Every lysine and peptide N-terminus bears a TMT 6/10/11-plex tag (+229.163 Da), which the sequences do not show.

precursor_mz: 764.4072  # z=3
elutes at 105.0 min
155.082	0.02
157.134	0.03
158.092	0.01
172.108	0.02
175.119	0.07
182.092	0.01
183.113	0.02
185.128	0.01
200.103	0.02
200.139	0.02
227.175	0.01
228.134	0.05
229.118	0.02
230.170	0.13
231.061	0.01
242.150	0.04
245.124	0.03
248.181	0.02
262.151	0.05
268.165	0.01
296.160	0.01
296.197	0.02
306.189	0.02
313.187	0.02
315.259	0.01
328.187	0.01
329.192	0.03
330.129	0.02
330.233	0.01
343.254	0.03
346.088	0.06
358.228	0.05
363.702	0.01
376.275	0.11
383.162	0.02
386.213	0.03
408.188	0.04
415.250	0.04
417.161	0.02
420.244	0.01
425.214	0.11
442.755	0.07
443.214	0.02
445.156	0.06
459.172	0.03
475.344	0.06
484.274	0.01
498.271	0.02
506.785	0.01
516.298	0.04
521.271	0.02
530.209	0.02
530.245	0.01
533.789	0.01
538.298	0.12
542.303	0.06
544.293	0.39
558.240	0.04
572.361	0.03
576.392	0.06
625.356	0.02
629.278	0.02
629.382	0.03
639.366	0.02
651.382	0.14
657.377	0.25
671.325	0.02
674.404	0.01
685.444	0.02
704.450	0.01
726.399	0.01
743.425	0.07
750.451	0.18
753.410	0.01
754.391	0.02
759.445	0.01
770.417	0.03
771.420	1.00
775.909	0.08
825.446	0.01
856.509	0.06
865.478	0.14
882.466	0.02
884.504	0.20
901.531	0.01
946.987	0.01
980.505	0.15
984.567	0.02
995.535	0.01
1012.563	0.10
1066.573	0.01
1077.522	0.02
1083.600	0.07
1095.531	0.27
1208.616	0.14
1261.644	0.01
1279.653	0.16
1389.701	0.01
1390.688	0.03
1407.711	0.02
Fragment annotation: {"y1": 175.119, "y2": 262.151, "y3": 425.214, "y4": 538.298, "y5": 651.382, "y6": 750.451, "y7": 865.478, "y8": 980.505, "y9": 1095.531, "y10": 1208.616, "y11": 1279.653, "y12": 1407.711, "b1": 358.228, "b2": 415.250, "b3": 544.293, "b4": 657.377, "b5": 771.420, "b6": 884.504, "b7": 1012.563, "b8": 1083.600, "y1-NH3": 158.092, "y2-NH3": 245.124, "y3-NH3": 408.188, "y4-NH3": 521.271, "y9-H2O": 1077.522, "y11-H2O": 1261.644, "y12-H2O": 1389.701, "y12-NH3": 1390.688, "b4-H2O": 639.366, "b5-H2O": 753.410, "b5-NH3": 754.391, "b7-NH3": 995.535, "b8-NH3": 1066.573, "a1": 330.233, "a3": 516.298, "a4": 629.382, "a5": 743.425, "a6": 856.509, "a7": 984.567, "int AI-CO": 157.134, "int QA-CO": 172.108, "int AI": 185.128, "int QA": 200.103, "int LN-CO": 200.139, "int II": 227.175, "int LN": 228.134, "int ID": 229.118, "int DD": 231.061, "int IQ": 242.150, "int IQA": 313.187, "int DVI": 328.187, "int DDV": 330.129, "int DDD": 346.088, "int DDVI": 443.214, "int DDDV": 445.156, "int IDDD": 459.172, "cleaved tag": 230.170}
Peptide candidates: {"QGELNIQAIDDDVIIYSR": "99%"}
Modifications: only the fixed ones
Precursor error: -0.4 ppm
Bonds covered: 17 of 17
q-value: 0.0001
Source protein: Maltase A1 (Mal-A1, P07190)
Protein positions: 492-509
Observed mass: 2290.200 Da
Order not shown by the fragments: none

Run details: Sample species: Drosophila melanogaster. The sample: run type: fraction series; strain: w1118; material: thorax (skeletal muscle), male; mixed conditions: age 1 week and 8 weeks; fraction: 6. Digestion enzyme: trypsin. Mass spectrometer: Orbitrap Fusion. Fragmentation method: HCD.